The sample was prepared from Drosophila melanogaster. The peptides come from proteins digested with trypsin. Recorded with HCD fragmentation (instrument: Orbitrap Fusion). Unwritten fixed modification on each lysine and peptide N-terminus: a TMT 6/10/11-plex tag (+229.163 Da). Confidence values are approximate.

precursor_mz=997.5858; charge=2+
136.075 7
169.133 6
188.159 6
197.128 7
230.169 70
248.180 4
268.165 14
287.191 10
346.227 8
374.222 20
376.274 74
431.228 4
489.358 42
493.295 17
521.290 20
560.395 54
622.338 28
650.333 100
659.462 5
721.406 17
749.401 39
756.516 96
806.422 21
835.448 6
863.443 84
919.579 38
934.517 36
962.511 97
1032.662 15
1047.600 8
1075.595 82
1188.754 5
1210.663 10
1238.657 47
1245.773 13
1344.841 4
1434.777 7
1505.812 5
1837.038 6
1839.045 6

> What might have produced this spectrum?
GSFEVGGVIYPVAIK (high)

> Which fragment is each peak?
136.075: immonium Y; 169.133: PV-28 internal; 197.128: PV internal; 230.169: intact tag; 268.165: PVA internal; 287.191: b1; 346.227: a2; 374.222: b2; 376.274: y1; 431.228: YPVA internal; 489.358: y2; 493.295: a3; 521.290: b3; 560.395: y3; 622.338: a4; 650.333: b4; 659.462: y4; 721.406: a5; 749.401: b5; 756.516: y5; 806.422: b6; 835.448: a7; 863.443: b7; 919.579: y6; 934.517: a8; 962.511: b8; 1032.662: y7; 1047.600: a9; 1075.595: b9; 1188.754: y9; 1210.663: a10; 1238.657: b10; 1245.773: y10; 1344.841: y11; 1434.777: b12; 1505.812: b13

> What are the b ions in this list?
b1, b2, b3, b4, b5, b6, b7, b8, b9, b10, b12 and b13.